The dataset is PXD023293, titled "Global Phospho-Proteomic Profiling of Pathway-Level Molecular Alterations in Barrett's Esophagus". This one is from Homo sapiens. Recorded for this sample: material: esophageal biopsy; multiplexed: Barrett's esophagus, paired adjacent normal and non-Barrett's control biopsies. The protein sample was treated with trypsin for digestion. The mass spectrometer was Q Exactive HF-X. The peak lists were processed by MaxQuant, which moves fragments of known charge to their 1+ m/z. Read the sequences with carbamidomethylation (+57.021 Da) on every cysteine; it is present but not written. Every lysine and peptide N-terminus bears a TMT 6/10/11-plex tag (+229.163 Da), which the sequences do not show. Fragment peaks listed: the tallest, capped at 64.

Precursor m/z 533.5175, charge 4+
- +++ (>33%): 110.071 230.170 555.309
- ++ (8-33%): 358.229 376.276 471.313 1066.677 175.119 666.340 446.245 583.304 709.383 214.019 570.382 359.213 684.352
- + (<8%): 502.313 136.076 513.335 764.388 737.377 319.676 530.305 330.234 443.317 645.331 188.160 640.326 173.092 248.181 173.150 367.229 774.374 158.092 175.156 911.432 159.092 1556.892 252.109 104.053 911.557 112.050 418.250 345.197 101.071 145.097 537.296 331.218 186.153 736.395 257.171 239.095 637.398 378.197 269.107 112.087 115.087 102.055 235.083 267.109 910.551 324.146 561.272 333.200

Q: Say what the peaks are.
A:
m/z 175.119: y1 +R
m/z 530.305: y4 +QQV
m/z 645.331: y5 +D
m/z 774.374: y6 +E
m/z 911.432: y7 +H
m/z 358.229: b1 +Q
m/z 471.313: b2 +L
m/z 570.382: b3 +V
m/z 158.092: y1-NH3
m/z 330.234: a1
m/z 443.317: a2
m/z 101.071: imm Q
m/z 102.055: imm E
m/z 104.053: imm M
m/z 110.071: imm H
m/z 112.087: imm R-NH3
m/z 230.170: whole tag

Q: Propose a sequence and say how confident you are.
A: QLVMNHMHHEDQQVR [99%]

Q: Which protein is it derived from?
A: V-type proton ATPase subunit H (ATP6V1H, Q9UI12), residues 435 to 449.

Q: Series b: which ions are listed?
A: b1, b2 and b3.

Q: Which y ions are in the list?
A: y1, y4, y5, y6 and y7.